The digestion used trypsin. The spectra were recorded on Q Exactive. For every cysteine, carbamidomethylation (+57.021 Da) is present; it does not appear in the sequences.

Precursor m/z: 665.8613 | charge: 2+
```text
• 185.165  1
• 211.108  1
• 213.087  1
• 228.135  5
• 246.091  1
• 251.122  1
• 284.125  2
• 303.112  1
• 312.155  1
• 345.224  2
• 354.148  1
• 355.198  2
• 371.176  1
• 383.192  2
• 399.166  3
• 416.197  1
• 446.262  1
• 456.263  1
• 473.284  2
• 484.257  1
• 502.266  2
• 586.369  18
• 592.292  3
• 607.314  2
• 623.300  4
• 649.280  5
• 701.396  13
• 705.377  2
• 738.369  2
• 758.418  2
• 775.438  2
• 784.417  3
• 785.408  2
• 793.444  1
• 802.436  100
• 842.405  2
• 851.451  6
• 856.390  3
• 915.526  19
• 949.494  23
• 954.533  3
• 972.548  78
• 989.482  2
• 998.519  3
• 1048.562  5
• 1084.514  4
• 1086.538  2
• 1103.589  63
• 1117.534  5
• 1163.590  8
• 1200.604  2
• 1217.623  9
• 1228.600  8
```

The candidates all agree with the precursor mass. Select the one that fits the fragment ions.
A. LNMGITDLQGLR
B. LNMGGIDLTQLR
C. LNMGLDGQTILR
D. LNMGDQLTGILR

Pick A, LNMGITDLQGLR. Ion types: b and y; matched: 11 for A, 6 for B, 7 for C and 6 for D.

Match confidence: very high, 99%
Ions assigned:
m/z 345.22: y3
m/z 473.28: y4
m/z 586.37: y5
m/z 701.40: y6
m/z 802.44: y7
m/z 915.53: y8
m/z 972.55: y9
m/z 1103.59: y10
m/z 1217.62: y11
m/z 228.14: b2
m/z 416.20: b4
m/z 954.53: y9-H2O
m/z 1200.60: y11-NH3
m/z 211.11: b2-NH3
m/z 246.09: internal NM
m/z 303.11: internal NMG